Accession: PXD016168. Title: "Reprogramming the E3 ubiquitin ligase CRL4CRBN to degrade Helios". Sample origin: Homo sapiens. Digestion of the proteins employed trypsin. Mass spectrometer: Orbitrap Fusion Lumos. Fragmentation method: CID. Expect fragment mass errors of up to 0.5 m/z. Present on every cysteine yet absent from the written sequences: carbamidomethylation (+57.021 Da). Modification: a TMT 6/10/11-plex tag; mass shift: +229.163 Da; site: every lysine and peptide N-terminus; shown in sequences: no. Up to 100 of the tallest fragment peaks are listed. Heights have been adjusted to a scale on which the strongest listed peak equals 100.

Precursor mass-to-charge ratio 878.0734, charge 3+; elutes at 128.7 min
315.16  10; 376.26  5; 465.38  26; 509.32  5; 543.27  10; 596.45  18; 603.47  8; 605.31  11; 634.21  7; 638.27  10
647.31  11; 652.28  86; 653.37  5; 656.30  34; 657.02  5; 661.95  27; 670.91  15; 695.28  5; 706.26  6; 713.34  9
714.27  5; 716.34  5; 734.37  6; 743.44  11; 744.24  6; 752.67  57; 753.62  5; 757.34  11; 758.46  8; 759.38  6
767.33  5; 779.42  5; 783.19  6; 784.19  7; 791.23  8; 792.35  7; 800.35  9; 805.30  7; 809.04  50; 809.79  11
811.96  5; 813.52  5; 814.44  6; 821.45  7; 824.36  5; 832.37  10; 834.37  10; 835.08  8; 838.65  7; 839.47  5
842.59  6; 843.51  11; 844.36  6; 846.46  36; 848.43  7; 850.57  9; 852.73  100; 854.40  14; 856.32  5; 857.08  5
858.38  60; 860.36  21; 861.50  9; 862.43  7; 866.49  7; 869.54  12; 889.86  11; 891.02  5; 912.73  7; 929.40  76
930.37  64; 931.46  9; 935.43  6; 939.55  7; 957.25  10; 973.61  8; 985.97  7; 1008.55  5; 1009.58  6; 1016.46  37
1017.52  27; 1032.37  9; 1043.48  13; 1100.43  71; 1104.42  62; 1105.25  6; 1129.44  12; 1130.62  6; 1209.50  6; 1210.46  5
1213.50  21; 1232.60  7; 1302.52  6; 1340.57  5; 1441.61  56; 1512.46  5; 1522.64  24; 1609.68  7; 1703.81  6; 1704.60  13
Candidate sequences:
1. QADSCPYGTMYLSPPADTSWR [strong]
Modifications: only the fixed ones | Monoisotopic mass: 2631.1937 Da | Mass error: +1.8 ppm | Explained intensity: 34% | Bonds covered: 6 of 20 | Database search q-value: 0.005 | Protein match: CREB-regulated transcription coactivator 1 (CRTC1, Q6UUV9)
Marked peaks: [(465.38, "y8++"), (605.31, "b9++"), (638.27, "y11-NH3++ or y11-H2O++"), (647.31, "y5-NH3 or y11++"), (661.95, "b10-H2O++"), (670.91, "b10++"), (743.44, "b11-H2O++"), (752.67, "b11++"), (809.04, "b12++"), (814.44, "y7-H2O"), (832.37, "y7"), (843.51, "b13-H2O++"), (852.73, "b13++"), (860.36, "a6"), (929.40, "y8"), (1016.46, "y9"), (1017.52, "y9 M+1"), (1209.50, "b9"), (1210.46, "b9 M+1"), (1340.57, "b10"), (1703.81, "b13")]